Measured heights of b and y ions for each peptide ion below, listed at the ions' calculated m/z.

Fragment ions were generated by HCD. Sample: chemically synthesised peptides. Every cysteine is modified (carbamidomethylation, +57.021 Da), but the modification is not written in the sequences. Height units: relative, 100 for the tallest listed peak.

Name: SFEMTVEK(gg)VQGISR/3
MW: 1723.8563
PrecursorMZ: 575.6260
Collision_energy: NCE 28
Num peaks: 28
175.119 9 y1
235.108 62 b2
262.151 30 y2
280.661 4 y5^2+
330.195 2 y6^2+
364.150 38 b3
375.235 10 y3
432.257 83 y4
451.264 16 y7^2+
495.191 4 b4
515.786 16 y8^2+
533.747 2 b8^2+
560.315 100 y5
565.320 25 y9^2+
596.238 4 b5
615.844 37 y10^2+
659.383 47 y6
681.364 40 y11^2+
695.307 3 b6
745.885 47 y12^2+
819.419 2 y13^2+
824.349 3 b7
901.521 25 y7
1030.564 36 y8
1066.487 7 b8
1129.632 10 y9
1165.556 1 b9
1230.680 5 y10

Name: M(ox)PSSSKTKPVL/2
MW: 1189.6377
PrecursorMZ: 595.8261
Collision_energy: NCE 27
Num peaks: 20
132.102 3 y1
231.170 6 y2
245.095 32 b2
328.223 69 y3
332.127 7 b3
419.159 6 b4
456.318 5 y4
473.782 41 y9^2+
480.745 14 b9^2+
522.308 25 y10^2+
530.279 100 b10^2+
557.366 8 y5
634.286 9 b6
685.461 5 y6
735.334 8 b7
772.493 13 y7
859.525 28 y8
863.429 48 b8
946.557 26 y9
1043.609 18 y10

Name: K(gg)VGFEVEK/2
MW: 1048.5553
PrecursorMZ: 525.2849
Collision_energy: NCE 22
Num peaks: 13
147.113 10 y1
276.155 9 y2
342.214 53 b2
375.224 7 y3
399.235 4 b3
504.266 7 y4
546.303 4 b4
651.335 4 y5
675.346 5 b5
708.356 100 y6
774.414 8 b6
807.425 6 y7
903.457 10 b7

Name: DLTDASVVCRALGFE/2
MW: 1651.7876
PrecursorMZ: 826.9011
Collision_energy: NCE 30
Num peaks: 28
148.060 39 y1
229.118 51 b2
295.129 34 y2
330.166 21 b3
352.150 16 y3
445.193 18 b4
465.234 8 y4
516.230 21 b5
536.271 1 y5
559.269 6 b10^2+
594.788 3 b11^2+
603.262 8 b6
679.840 1 b13^2+
692.373 19 y6
702.330 3 b7
801.399 3 b8
852.403 57 y7
951.472 100 y8
1050.540 41 y9
1117.531 8 b10
1137.572 70 y10
1188.568 17 b11
1208.609 26 y11
1301.652 38 b12
1323.636 26 y12
1358.673 19 b13
1424.684 11 y13
1505.742 1 b14

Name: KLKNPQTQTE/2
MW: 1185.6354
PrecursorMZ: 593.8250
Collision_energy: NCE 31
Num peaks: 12
148.060 38 y1
249.108 100 y2
370.281 34 b3
469.775 30 b8^2+
484.324 38 b4
520.298 18 b9^2+
703.326 55 y6
709.436 25 b6
810.483 32 b7
938.542 55 b8
945.464 30 y8
1058.548 16 y9

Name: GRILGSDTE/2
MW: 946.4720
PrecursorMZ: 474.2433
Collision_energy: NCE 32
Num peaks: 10
148.060 47 y1
214.130 8 b2
249.108 20 y2
327.214 5 b3
400.717 4 b8^2+
440.298 22 b4
497.319 15 b5
584.352 17 b6
699.378 100 b7
800.426 17 b8

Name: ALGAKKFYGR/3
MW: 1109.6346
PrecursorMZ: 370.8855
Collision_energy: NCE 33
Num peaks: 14
175.119 38 y1
185.128 6 b2
232.140 10 y2
242.150 3 b3
335.687 4 y5^2+
395.204 31 y3
399.735 18 y6^2+
435.253 6 y7^2+
463.764 47 y8^2+
520.306 8 y9^2+
542.272 100 y4
670.367 100 y5
798.462 13 y6
926.521 3 y8

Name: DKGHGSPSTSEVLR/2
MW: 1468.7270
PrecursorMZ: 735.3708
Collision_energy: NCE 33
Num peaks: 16
175.119 15 y1
387.271 7 y3
438.210 33 b4
495.231 15 b5
582.263 26 b6
585.299 56 y11^2+
603.346 4 y5
613.810 41 y12^2+
677.857 48 y13^2+
791.426 7 y7
888.479 89 y8
975.511 33 y9
1032.532 100 y10
1169.591 7 y11
1226.612 15 y12
1295.623 4 b13

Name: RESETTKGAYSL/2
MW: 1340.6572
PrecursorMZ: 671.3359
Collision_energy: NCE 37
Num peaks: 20
132.102 15 y1
219.134 59 y2
286.151 8 b2
373.183 5 b3
382.197 11 y3
416.712 4 b7^2+
445.222 57 b8^2+
480.741 71 b9^2+
502.226 45 b4
510.256 11 y5
562.273 16 b10^2+
603.273 41 b5
605.789 16 b11^2+
638.351 9 y6
704.321 100 b6
739.398 3 y7
832.416 69 b7
889.437 25 b8
960.474 37 b9
1123.538 7 b10

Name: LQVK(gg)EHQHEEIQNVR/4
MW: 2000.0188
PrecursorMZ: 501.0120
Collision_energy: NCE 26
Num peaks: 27
175.119 4 y1
242.150 21 b2
258.648 3 y4^2+
274.187 3 y2
315.190 3 y5^2+
341.218 2 b3
388.230 20 y3
415.211 3 b9^3+
458.225 15 b10^3+
495.920 4 b11^3+
512.762 3 y8^2+
516.289 25 y4
538.606 4 b12^3+
554.276 11 y12^3+
557.791 5 b8^2+
576.791 2 y9^2+
587.299 100 y13^3+
622.313 3 b9^2+
629.373 7 y5
629.986 19 y14^3+
645.321 2 y10^2+
686.834 18 b10^2+
709.842 3 y11^2+
743.376 6 b11^2+
758.416 3 y6
830.911 3 y12^2+
887.458 2 y7

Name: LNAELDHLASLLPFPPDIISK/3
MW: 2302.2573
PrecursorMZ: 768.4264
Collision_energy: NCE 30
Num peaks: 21
147.113 2 y1
228.134 5 b2
234.145 3 y2
385.226 27 y7^2+
460.313 4 y4
507.287 14 y9^2+
532.772 5 b10^2+
563.829 2 y10^2+
589.314 2 b11^2+
672.393 9 y6
767.917 2 b14^2+
769.445 100 y7
793.384 7 b7
906.468 9 b8
916.514 11 y8
977.505 10 b9
1013.567 67 y9
1064.537 20 b10
1126.651 2 y10
1177.621 23 b11
1290.705 19 b12